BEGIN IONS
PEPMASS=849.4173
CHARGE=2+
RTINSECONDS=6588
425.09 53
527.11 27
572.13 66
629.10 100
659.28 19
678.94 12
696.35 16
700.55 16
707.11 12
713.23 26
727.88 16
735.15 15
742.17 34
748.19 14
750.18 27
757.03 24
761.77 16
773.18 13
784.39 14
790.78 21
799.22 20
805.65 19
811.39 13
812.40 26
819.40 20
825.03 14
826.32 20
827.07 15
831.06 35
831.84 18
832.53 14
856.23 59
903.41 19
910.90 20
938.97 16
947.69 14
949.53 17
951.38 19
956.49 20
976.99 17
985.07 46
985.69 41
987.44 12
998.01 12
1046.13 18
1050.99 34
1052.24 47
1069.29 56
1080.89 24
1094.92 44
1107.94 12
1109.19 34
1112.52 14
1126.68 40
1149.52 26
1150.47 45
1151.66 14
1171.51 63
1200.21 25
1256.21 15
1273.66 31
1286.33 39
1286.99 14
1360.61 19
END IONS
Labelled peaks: 425.09 -> y3 +SYR, 572.13 -> y4 +F, 629.10 -> y5 +G, 742.17 -> y6 +L, 856.23 -> y7 +N, 985.07 -> y8 +E, 1171.51 -> y9 +W, 1286.33 -> y10 +D, 527.11 -> b5, 713.23 -> b6 +W, 956.49 -> b8 +EN, 1069.29 -> b9 +L, 1273.66 -> b11 +GF, 1360.61 -> b12 +S
Sequences that fit:
* AINLDWENLGFSYR	0.99
Modified residues: none; Elemental formula: C78H112N20O23; Monoisotopic mass: 1696.8209 Da; Error: -0.5 ppm; Explained intensity: 38%; Cleavages seen: 9 of 13; Precursor neutral mass: 1696.820 Da; Order not shown by the fragments: A1-L4, Y13-R14

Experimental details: Proteolysis was carried out with trypsin. Acquired on Orbitrap Fusion Lumos with CID. Low-resolution MS/MS; allow 0.5 m/z on fragment masses.